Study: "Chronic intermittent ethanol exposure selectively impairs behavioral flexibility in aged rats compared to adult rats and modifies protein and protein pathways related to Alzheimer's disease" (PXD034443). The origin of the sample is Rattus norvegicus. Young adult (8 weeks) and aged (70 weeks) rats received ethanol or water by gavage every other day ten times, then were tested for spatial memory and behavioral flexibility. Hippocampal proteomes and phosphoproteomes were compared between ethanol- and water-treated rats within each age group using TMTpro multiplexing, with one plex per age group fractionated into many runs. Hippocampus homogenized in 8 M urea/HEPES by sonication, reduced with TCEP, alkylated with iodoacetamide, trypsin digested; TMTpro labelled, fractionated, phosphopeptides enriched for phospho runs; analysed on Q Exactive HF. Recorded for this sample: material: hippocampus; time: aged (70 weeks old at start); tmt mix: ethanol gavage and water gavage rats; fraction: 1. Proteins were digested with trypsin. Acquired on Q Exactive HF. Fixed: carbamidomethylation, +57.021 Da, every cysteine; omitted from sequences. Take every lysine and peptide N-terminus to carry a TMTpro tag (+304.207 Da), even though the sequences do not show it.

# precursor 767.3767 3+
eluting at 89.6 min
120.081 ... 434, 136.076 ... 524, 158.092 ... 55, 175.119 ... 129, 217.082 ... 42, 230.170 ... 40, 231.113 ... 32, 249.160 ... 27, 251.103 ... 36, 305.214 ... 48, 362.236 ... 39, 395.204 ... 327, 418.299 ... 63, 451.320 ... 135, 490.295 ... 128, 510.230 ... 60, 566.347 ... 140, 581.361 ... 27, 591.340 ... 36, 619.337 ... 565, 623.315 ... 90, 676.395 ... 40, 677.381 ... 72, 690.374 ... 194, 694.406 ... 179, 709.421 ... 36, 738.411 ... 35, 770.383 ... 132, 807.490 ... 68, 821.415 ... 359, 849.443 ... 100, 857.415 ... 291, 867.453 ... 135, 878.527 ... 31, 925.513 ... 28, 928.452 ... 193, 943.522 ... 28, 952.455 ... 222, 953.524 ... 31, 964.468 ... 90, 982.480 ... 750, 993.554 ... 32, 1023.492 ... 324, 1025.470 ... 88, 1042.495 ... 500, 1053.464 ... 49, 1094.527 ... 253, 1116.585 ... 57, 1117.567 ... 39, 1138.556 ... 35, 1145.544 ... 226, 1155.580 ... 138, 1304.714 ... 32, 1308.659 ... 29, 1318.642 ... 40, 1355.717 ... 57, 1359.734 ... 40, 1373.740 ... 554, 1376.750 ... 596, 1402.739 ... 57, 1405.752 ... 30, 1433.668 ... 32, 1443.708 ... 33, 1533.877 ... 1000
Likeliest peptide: GQEFTDYINASFIDGYR
Estimated confidence: near certain, 99%
Mods: only the fixed ones
Calculated monoisotopic mass: 2299.1082 Da
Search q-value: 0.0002
Measured neutral mass: 2299.108 Da
Ions assigned:
120.081 ... 434 "immonium F", 136.076 ... 524 "immonium Y", 158.092 ... 55 "y1-NH3+", 175.119 ... 129 "y1+", 217.082 ... 42 "internal TD", 230.170 ... 40 "unknown", 231.113 ... 32 "unknown", 249.160 ... 27 "unknown", 251.103 ... 36 "unknown", 305.214 ... 48 "cleaved tag", 362.236 ... 39 "b1+", 395.204 ... 327 "y3+", 418.299 ... 63 "unknown", 451.320 ... 135 "unknown", 490.295 ... 128 "b2+", 510.230 ... 60 "y4+", 566.347 ... 140 "unknown", 581.361 ... 27 "unknown", 591.340 ... 36 "a3+", 619.337 ... 565 "b3+", 623.315 ... 90 "y5+", 676.395 ... 40 "unknown", 677.381 ... 72 "unknown", 690.374 ... 194 "unknown", 694.406 ... 179 "unknown", 709.421 ... 36 "unknown", 738.411 ... 35 "unknown", 770.383 ... 132 "y6+", 807.490 ... 68 "unknown", 821.415 ... 359 "unknown", 849.443 ... 100 "b5-H2O+", 857.415 ... 291 "y7+", 867.453 ... 135 "b5+", 878.527 ... 31 "unknown", 925.513 ... 28 "unknown", 928.452 ... 193 "y8+", 943.522 ... 28 "unknown", 952.455 ... 222 "unknown", 953.524 ... 31 "unknown", 964.468 ... 90 "b6-H2O+", 982.480 ... 750 "b6+", 993.554 ... 32 "unknown", 1023.492 ... 324 "unknown", 1025.470 ... 88 "y9-NH3+", 1042.495 ... 500 "y9+", 1053.464 ... 49 "unknown", 1094.527 ... 253 "unknown", 1116.585 ... 57 "unknown", 1117.567 ... 39 "unknown", 1138.556 ... 35 "y10-NH3+", 1145.544 ... 226 "b7+", 1155.580 ... 138 "y10+", 1304.714 ... 32 "unknown", 1308.659 ... 29 "unknown", 1318.642 ... 40 "y11+", 1355.717 ... 57 "unknown", 1359.734 ... 40 "unknown", 1373.740 ... 554 "unknown", 1376.750 ... 596 "unknown", 1402.739 ... 57 "unknown", 1405.752 ... 30 "unknown", 1433.668 ... 32 "y12+", 1443.708 ... 33 "b10+", 1533.877 ... 1000 "unknown"
Another precursor seems to contribute: LYQFSFVGLR [z=2] - 581.36 -> b2+ | 709.42 -> b3+ | 943.52 -> b5+ | 953.52 -> y8+ | 1116.59 -> y9+